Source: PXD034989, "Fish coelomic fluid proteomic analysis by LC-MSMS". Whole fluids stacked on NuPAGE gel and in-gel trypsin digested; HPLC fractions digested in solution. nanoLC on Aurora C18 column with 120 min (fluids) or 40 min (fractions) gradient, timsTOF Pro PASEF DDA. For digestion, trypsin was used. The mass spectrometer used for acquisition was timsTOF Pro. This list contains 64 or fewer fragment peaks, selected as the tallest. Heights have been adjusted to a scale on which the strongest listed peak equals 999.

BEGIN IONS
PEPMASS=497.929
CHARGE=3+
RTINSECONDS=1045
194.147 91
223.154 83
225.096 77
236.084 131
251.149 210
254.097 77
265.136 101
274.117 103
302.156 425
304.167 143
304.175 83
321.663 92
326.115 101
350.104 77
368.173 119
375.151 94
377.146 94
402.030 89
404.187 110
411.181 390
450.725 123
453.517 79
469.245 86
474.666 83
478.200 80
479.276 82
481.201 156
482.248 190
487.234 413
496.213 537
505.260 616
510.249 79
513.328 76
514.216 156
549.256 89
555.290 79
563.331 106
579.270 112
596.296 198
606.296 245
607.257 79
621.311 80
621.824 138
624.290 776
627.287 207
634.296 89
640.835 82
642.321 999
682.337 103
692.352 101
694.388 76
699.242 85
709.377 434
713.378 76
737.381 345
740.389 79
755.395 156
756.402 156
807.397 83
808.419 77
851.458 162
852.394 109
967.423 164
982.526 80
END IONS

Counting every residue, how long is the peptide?
The peptide is 12 residues long.

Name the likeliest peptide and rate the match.
1. HLC[Carbamidomethyl]VNLIHDDKK - 99%

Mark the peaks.
223.15 (a2) | 251.15 (b2) | 321.66 (y5(2+)) | 411.18 (b3) | 481.20 (IHDD internal) | 487.23 (LC[Carbamidomethyl]VN internal) | 496.21 (HDDK internal) | 505.26 (y4) | 510.25 (b4) | 596.30 (a5) | 607.26 (b5-NH3) | 621.31 (y10(2+)) | 624.29 (b5) | 642.32 (y5) | 709.38 (a6) | 737.38 (b6) | 755.40 (y6) | 851.46 (y7-NH3) | 982.53 (y8)